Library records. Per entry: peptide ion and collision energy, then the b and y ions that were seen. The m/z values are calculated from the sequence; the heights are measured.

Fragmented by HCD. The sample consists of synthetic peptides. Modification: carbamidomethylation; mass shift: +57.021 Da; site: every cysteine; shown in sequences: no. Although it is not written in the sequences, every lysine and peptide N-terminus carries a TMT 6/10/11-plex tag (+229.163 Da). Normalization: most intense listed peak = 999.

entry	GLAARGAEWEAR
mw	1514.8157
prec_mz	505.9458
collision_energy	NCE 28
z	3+
| mz | abundance | ion |
| ----- | ----- | ----- |
| 635.8407 | 999 | b10++ |
| 246.1561 | 649 | y2 |
| 478.2798 | 200 | b8++ |
| 671.3593 | 170 | b11++ |
| 175.1190 | 130 | y1 |
| 349.7292 | 120 | b5++ |
| 561.2780 | 110 | y4 |
| 571.3194 | 100 | b9++ |
| 818.3792 | 80 | y7 |
| 471.3128 | 70 | b3 |
| 542.3500 | 40 | b4 |
| 690.3206 | 40 | y5 |
| 400.2757 | 30 | b2 |
| 375.1987 | 20 | y3 |
| 378.2399 | 10 | b6++ |
| 761.3577 | 10 | y6 |
//

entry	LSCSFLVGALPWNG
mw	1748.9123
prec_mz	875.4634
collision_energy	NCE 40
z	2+
| mz | abundance | ion |
| ----- | ----- | ----- |
| 824.4174 | 999 | b5 |
| 937.5015 | 769 | b6 |
| 677.3490 | 470 | b4 |
| 1093.5913 | 410 | b8 |
| 343.2543 | 320 | b1 |
| 1036.5698 | 270 | b7 |
| 590.3170 | 200 | b3 |
| 473.2143 | 180 | y4 |
| 1164.6284 | 180 | b9 |
| 430.2863 | 150 | b2 |
| 376.1616 | 140 | y3 |
| 190.0822 | 50 | y2 |
//

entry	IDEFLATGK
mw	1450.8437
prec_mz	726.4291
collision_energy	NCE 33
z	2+
| mz | abundance | ion |
| ----- | ----- | ----- |
| 433.2972 | 999 | y2 |
| 734.3922 | 689 | b4 |
| 458.2812 | 230 | b2 |
| 1109.6040 | 170 | y8 |
| 376.2757 | 150 | y1 |
| 343.2543 | 140 | b1 |
| 994.5771 | 140 | y7 |
| 605.3820 | 130 | y4 |
| 534.3448 | 120 | y3 |
| 847.4763 | 90 | b5 |
| 1019.5611 | 90 | b7 |
| 587.3238 | 80 | b3 |
| 918.5134 | 80 | b6 |
| 865.5345 | 60 | y6 |
| 718.4661 | 30 | y5 |
//

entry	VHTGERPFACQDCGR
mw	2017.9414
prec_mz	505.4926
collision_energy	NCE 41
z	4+
| mz | abundance | ion |
| ----- | ----- | ----- |
| 392.1711 | 999 | y3 |
| 329.2386 | 839 | b1 |
| 175.1190 | 450 | y1 |
| 507.1980 | 440 | y4 |
| 466.2975 | 300 | b2 |
| 233.6524 | 280 | b2++ |
| 577.3194 | 240 | b8++ |
| 635.2566 | 240 | y5 |
| 232.1404 | 210 | y2 |
| 612.8380 | 170 | b9++ |
| 455.2588 | 150 | b6++ |
| 795.2872 | 140 | y6 |
| 726.8090 | 130 | y12++ |
| 1110.4456 | 130 | y9 |
| 777.3328 | 100 | y13++ |
| 866.3243 | 80 | y7 |
| 284.1762 | 70 | b3++ |
| 692.8533 | 60 | b10++ |
| 385.2154 | 50 | b8+++ |
| 408.8944 | 50 | b9+++ |
| 503.7852 | 50 | b7++ |
| 312.6870 | 40 | b4++ |
| 753.4092 | 40 | b5 |
| 698.2983 | 30 | y11++ |
| 462.2379 | 20 | b10+++ |
//

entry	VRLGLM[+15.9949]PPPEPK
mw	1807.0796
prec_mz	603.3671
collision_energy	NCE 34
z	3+
| mz | abundance | ion |
| ----- | ----- | ----- |
| 473.3285 | 999 | y2 |
| 603.8652 | 779 | b9++ |
| 447.2683 | 699 | y6++ |
| 398.7419 | 649 | y5++ |
| 458.2860 | 569 | b6++ |
| 699.4238 | 470 | y4 |
| 796.4766 | 330 | y5 |
| 506.8124 | 240 | b7++ |
| 915.5647 | 160 | b6 |
| 893.5294 | 150 | y6 |
| 668.3864 | 100 | b10++ |
| 376.2757 | 90 | y1 |
| 384.7683 | 90 | b5++ |
| 602.3711 | 90 | y3 |
| 350.2156 | 80 | y4++ |
| 555.3387 | 80 | b8++ |
| 768.5293 | 70 | b5 |
| 237.1679 | 60 | y2++ |
| 243.1735 | 30 | b2++ |
| 328.2263 | 30 | b4++ |
| 329.2386 | 20 | b1 |
| 485.3397 | 20 | b2 |
| 1335.7656 | 10 | b10 |
//

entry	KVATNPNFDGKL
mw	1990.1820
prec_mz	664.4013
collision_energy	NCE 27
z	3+
| mz | abundance | ion |
| ----- | ----- | ----- |
| 486.8158 | 999 | b5++ |
| 592.3636 | 549 | b7++ |
| 510.2898 | 539 | y7++ |
| 546.3813 | 440 | y3 |
| 661.4082 | 440 | y4 |
| 723.4113 | 430 | b9++ |
| 665.8978 | 300 | b8++ |
| 972.6243 | 280 | b5 |
| 808.4766 | 260 | y5 |
| 1019.5723 | 250 | y7 |
| 429.7943 | 210 | b4++ |
| 379.2704 | 170 | b3++ |
| 535.3422 | 110 | b6++ |
| 922.5195 | 100 | y6 |
| 294.2177 | 70 | b1++ |
| 343.7519 | 70 | b2++ |
| 858.5813 | 60 | b4 |
| 567.3113 | 50 | y8++ |
| 489.3598 | 40 | y2 |
| 587.4281 | 40 | b1 |
| 757.5336 | 40 | b3 |
| 686.4965 | 30 | b2 |
| 751.9220 | 30 | b10++ |
| 1133.6152 | 30 | y8 |
| 1234.6630 | 30 | y9 |
//

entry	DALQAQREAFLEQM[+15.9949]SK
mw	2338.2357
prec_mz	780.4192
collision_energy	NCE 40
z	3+
| mz | abundance | ion |
| ----- | ----- | ----- |
| 657.3769 | 999 | b4 |
| 801.4279 | 849 | b12++ |
| 345.1971 | 769 | b1 |
| 376.2757 | 729 | y1 |
| 463.3078 | 639 | y2 |
| 529.3184 | 639 | b3 |
| 416.2343 | 559 | b2 |
| 728.4140 | 549 | b5 |
| 680.3646 | 470 | b10++ |
| 865.4572 | 390 | b13++ |
| 736.9066 | 370 | b11++ |
| 856.4726 | 350 | b6 |
| 606.8303 | 210 | b9++ |
| 506.7905 | 200 | b7++ |
| 571.3118 | 180 | b8++ |
| 1601.8485 | 150 | b12 |
| 1359.7218 | 100 | b10 |
| 738.4017 | 70 | y4 |
| 1472.8059 | 70 | b11 |
| 980.5284 | 60 | y6 |
| 1212.6534 | 60 | b9 |
| 610.3431 | 50 | y3 |
| 1141.6163 | 50 | b8 |
| 1963.9745 | 50 | b15 |
| 867.4443 | 40 | y5 |
| 1729.9071 | 40 | b13 |
| 1012.5737 | 30 | b7 |
| 962.5116 | 20 | y14++ |
| 982.4909 | 20 | b15++ |
| 998.0302 | 20 | y15++ |
//

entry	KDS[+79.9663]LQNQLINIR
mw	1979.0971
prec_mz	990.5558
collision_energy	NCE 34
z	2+
| mz | abundance | ion |
| ----- | ----- | ----- |
| 702.4550 | 999 | b2 |
| 175.1190 | 559 | y1 |
| 587.4281 | 370 | b1 |
| 1111.6582 | 290 | y9 |
| 402.2459 | 230 | y3 |
| 515.3300 | 200 | y4 |
| 870.5156 | 190 | y7 |
| 288.2030 | 160 | y2 |
| 733.3945 | 150 | b8++ |
| 756.4727 | 140 | y6 |
| 998.5742 | 110 | y8 |
| 676.8524 | 60 | b7++ |
| 789.9365 | 60 | b9++ |
| 982.5375 | 60 | b4 |
//